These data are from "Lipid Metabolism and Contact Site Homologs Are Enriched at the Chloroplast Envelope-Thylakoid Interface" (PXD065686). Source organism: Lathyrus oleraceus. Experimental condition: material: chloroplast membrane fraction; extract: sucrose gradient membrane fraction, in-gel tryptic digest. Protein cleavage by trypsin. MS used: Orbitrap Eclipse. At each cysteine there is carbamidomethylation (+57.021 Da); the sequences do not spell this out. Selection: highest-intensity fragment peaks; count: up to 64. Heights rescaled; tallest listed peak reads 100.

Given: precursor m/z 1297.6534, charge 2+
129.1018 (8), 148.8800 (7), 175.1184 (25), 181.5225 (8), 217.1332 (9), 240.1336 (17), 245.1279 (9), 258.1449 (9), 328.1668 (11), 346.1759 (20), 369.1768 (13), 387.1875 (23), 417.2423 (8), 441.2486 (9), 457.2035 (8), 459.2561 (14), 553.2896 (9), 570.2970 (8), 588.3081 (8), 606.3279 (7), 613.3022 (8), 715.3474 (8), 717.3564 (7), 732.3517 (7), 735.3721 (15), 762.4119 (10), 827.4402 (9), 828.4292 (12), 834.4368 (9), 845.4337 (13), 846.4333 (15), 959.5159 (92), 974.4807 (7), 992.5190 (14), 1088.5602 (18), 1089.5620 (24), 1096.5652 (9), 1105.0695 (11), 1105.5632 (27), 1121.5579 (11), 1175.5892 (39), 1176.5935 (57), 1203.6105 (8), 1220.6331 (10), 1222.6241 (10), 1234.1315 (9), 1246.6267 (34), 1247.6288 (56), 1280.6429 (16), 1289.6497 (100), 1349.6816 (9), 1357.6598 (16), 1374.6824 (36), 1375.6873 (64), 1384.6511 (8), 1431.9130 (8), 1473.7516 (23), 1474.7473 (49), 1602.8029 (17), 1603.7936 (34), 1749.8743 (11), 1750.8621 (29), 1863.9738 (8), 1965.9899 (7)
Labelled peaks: 175.1184: y1, 217.1332: internal-PF-CO, 240.1336: b2-H2O, 245.1279: internal-PF, 258.1449: b2, 328.1668: internal-PFT-H2O, 346.1759: internal-PFT, 369.1768: b3-H2O, 387.1875: b3, 417.2423: y3, 588.3081: y11^2+, 606.3279: internal-PFTLF, 613.3022: b5-H2O, 732.3517: b6, 735.3721: internal-PFTLFE, 827.4402: b7-H2O, 828.4292: b7-NH3, 845.4337: b7, 959.5159: y9, 974.4807: b8-H2O, 992.5190: b8, 1088.5602: y10, 1089.5620: y10 iso1, 1121.5579: b9, 1175.5892: y11, 1176.5935: y11 iso1, 1203.6105: b10-NH3, 1220.6331: b10, 1246.6267: y12, 1357.6598: y13-NH3, 1374.6824: y13, 1473.7516: y14, 1602.8029: y15, 1749.8743: y16
Putative peptide: EKEPFTLFEVQASEPTSGSLLER
Certainty: 99%
Modifications: none
Chemical formula: C115H180N28O40
Calculated monoisotopic mass: 2593.2912 Da
Precursor mass error: +0.4 ppm
Explained intensity: 53%
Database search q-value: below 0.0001
Protein: Inactive ATP-dependent zinc metalloprotease FTSHI 5 (KIW84_063900, A0A9D4WB26)
Observed mass: 2593.292 Da
Residues whose order the peaks leave open: E1-K2, P4-T6, P15-L20, L21-E22